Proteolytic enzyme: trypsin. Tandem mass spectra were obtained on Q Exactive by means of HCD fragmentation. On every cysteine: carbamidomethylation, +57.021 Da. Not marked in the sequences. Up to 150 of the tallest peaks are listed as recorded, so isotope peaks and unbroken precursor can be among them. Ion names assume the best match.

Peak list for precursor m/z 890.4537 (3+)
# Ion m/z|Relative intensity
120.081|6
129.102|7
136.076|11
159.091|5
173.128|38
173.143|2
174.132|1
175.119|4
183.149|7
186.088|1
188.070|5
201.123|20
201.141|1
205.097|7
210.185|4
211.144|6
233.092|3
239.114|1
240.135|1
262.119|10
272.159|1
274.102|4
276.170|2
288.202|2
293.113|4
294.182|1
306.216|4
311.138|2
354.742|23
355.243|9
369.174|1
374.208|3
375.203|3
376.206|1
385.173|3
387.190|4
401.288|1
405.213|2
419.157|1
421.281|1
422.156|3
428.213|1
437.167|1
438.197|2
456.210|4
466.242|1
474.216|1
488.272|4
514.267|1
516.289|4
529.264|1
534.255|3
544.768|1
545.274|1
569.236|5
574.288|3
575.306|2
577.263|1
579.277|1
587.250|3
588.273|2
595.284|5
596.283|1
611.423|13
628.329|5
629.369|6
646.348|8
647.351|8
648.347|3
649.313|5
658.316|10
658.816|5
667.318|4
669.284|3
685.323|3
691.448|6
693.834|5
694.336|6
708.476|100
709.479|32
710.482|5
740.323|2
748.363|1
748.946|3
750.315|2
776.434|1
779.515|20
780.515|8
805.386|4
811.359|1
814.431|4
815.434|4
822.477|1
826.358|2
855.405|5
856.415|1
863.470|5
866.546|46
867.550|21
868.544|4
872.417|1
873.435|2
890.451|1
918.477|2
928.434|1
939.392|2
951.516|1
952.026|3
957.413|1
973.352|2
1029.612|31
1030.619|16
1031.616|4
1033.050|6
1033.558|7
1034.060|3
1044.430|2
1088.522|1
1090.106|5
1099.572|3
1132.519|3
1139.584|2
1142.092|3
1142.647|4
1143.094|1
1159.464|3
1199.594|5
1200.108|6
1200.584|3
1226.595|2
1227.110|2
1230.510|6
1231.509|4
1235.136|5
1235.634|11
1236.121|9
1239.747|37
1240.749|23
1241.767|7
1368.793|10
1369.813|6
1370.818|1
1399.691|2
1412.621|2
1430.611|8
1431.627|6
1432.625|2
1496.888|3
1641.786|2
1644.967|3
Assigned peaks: 175.119 y1; 288.202 y2; 401.288 y3; 611.423 y5; 306.216 y5^2; 708.476 y6; 354.742 y6^2; 779.515 y7; 866.546 y8; 1029.612 y9; 1239.747 y11; 1368.793 y12; 1496.888 y13; 748.946 y13^2; 822.477 y14^2; 951.516 y16^2; 1033.050 y17^2; 1142.092 y19^2; 1199.594 y20^2; 1235.136 y21^2; 201.123 b2; 272.159 b3; 387.190 b4; 474.216 b5; 1430.611 b12; 691.448 y6-NH3; 1226.595 y21-NH3^2; 369.174 b4-H2O; 456.210 b5-H2O; 587.250 b6-H2O; 750.315 b7-H2O; 1412.621 b12-H2O; 173.128 a2; 890.451 precursor^3; 183.149 internal PL-CO; 211.144 internal PL; 274.102 internal ADS; 276.170 internal FK; 293.113 internal YE; 374.208 internal PLY; 405.213 internal EFK; 421.281 internal PPLL; 422.156 internal YEE; 534.255 internal EEFK; 120.081 imm. F; 136.076 imm. Y; 174.132 a2 13C; 355.243 y6^2 13C; 709.479 y6 13C; 710.482 y6 13C2; 780.515 y7 13C; 867.550 y8 13C; 952.026 y16^2 13C; 1030.619 y9 13C; 1031.616 y9 13C2; 1033.558 y17^2 13C; 1034.060 y17^2 13C2; 1235.634 y21^2 13C; 1240.749 y11 13C; 1431.627 b12 13C; 1432.625 b12 13C2
Ranked matches:
- SIADSMYEEFKEPLYSAPPLLLR, probability 99%
Modified residues: none; Theoretical neutral mass: 2668.3458 Da; Matched intensity: 68%; Backbone bonds with an ion: 18 of 22; Measured neutral mass: 2668.339 Da; Stretches of unproven order: S1-I2, P13-L14, P19-L20